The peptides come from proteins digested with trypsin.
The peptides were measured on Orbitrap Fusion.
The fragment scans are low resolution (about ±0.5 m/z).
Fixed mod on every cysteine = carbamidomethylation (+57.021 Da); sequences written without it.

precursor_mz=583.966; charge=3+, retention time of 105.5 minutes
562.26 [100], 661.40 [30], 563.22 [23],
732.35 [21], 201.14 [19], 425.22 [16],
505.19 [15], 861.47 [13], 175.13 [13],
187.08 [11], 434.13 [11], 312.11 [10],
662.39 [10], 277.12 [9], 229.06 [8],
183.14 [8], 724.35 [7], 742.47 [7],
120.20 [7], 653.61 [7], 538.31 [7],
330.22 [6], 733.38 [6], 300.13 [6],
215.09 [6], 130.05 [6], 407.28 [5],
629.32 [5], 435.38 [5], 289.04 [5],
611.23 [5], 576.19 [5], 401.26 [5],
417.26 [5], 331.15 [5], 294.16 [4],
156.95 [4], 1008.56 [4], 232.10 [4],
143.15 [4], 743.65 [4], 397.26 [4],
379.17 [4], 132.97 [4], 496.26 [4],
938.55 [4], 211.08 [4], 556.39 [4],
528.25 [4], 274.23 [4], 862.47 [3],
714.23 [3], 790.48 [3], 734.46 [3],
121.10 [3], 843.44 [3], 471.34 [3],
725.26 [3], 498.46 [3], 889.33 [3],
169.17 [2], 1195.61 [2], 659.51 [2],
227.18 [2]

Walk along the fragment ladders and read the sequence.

The precursor sits at m/z 583.966 with charge 3+, so the neutral mass is 1748.876 Da.

y series from the C-terminal end, starting value H2O + H+ (19.018):
y1 175.13: +156.11 = R
y2 274.23: +99.10 = V
y3 434.13: +159.90 = C(+57.02)
y4 505.19: +71.06 = A
y5 562.26: +57.07 = G
y6 661.40: +99.14 = V
y7 732.35: +70.95 = A
y8 861.47: +129.12 = E
y9 1008.56: +147.09 = F
Remaining mass between the last y ion and MH+: 741.32 = a stretch of undetermined residues

The b series is read from the N-terminus and starts from a proton (1.007):
b2 229.06: +228.05 = a gap consistent with D + L/I, or E + V, or M + P, or N + N
b3 330.22: +101.16 = T
b5 556.39: +226.17 = a gap consistent with E + P, or L/I + L/I
b 742.47: +186.08 = a gap consistent with W, or A + D, or E + G, or S + V
b 889.33: +146.86 = F

Reading, N- to C-terminus: [gap 228.05]T[gap 226.17][gap 186.08]FEAVGACVR (unresolved stretches are given as masses).

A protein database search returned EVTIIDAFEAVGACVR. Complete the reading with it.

228.05 Da is EV, whose residues add up to 228.111.
226.17 Da is II, whose residues add up to 226.168.
186.08 Da is DA, whose residues add up to 186.064.
Its calculated mass is 1748.877 Da, and the precursor gives 1748.876.

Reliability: 99%
Assigned peaks: 120.20 -> Imm-F, 175.13 -> y1, 201.14 -> a2, 211.08 -> b2-H2O, 229.06 -> b2, 274.23 -> y2, 312.11 -> b3-H2O, 330.22 -> b3, 425.22 -> b4-H2O, 434.13 -> y3, 505.19 -> y4, 538.31 -> b5-H2O, 556.39 -> b5, 562.26 -> y5, 563.22 -> y5 13C, 661.40 -> y6, 662.39 -> y6 13C, 724.35 -> b7-H2O, 725.26 -> b7-H2O 13C, 732.35 -> y7, 733.38 -> y7 13C, 742.47 -> b7, 743.65 -> b7 13C, 861.47 -> y8, 862.47 -> y8 13C, 889.33 -> b8, 1008.56 -> y9